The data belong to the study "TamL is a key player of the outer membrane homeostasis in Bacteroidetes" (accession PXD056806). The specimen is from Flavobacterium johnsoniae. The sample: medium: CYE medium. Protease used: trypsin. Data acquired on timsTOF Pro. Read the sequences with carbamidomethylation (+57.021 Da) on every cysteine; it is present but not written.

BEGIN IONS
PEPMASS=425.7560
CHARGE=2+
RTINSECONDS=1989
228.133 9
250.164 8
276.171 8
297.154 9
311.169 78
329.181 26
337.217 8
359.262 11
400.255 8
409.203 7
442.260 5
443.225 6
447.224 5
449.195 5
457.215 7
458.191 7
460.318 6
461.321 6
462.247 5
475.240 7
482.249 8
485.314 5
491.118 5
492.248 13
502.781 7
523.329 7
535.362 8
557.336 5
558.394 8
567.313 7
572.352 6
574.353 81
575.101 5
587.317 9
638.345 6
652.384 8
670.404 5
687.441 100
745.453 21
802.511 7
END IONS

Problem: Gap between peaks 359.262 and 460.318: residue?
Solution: The step is 101.056; threonine (T) has residue mass 101.048 and matches it.

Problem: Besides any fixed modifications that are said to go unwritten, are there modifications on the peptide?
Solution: Negative.

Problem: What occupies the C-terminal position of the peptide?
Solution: Lysine, symbol K.

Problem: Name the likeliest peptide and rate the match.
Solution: YLNTIVK
Chance of being right: 0.95

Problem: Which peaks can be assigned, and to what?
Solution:
| m/z | ion |
|---|---|
| 687.441 | y6 |
| 574.353 | y5 |
| 311.169 | internal LNT-H2O |
| 329.181 | internal LNT |
| 492.248 | b4 |
| 359.262 | y3 |
| 228.133 | internal LN |
| 587.317 | b5-H2O |
| 460.318 | y4 |
| 670.404 | y6-NH3 |
| 557.336 | y5-NH3 |

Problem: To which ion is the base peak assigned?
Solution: For m/z 687.441, the assignment is y6: the last 6 residues (LNTIVK), charge 1+.